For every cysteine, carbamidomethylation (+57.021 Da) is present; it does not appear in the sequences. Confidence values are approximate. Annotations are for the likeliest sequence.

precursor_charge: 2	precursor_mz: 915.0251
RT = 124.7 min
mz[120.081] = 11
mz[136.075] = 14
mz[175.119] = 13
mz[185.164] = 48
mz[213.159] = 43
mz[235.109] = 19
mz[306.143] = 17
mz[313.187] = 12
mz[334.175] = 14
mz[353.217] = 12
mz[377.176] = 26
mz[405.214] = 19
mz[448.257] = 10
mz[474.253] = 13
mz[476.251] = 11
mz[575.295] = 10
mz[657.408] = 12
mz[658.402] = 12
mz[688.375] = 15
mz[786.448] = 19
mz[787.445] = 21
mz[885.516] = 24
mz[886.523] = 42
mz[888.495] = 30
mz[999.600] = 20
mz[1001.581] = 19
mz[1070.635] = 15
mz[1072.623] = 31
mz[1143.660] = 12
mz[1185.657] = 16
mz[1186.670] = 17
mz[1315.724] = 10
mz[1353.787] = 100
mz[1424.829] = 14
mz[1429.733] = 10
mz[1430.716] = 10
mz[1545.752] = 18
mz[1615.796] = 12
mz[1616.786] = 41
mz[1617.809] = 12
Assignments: y1 +R = 175.119, y4 +PAM = 474.253, y5 +T = 575.295, y6 +L = 688.375, y8 +SI = 888.495, y9 +I = 1001.581, y10 +A = 1072.623, y11 +A = 1143.660, y13 +PL = 1353.787, y14 +A = 1424.829, b2 +YA = 235.109, b3 +V = 334.175, b4 +A = 405.214, b5 +A = 476.251, a5 = 448.257, int AVAA = 313.187, int AAPL = 353.217, immonium Y = 136.075
Ranking:
  YAVAAPLAAISILTPAMR | 0.99
Mods: none; Calculated mass: 1828.0281 Da; Intensity explained: 45%; Bond coverage: 12 of 17; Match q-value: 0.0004; Residues whose order the peaks leave open: Y1-A2, P6-L7, S11-I12, P15-M17

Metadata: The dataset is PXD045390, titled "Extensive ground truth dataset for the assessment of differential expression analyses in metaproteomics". Proteolytic enzyme: trypsin. Spectra were acquired by HCD fragmentation; the instrument was Orbitrap Exploris 480.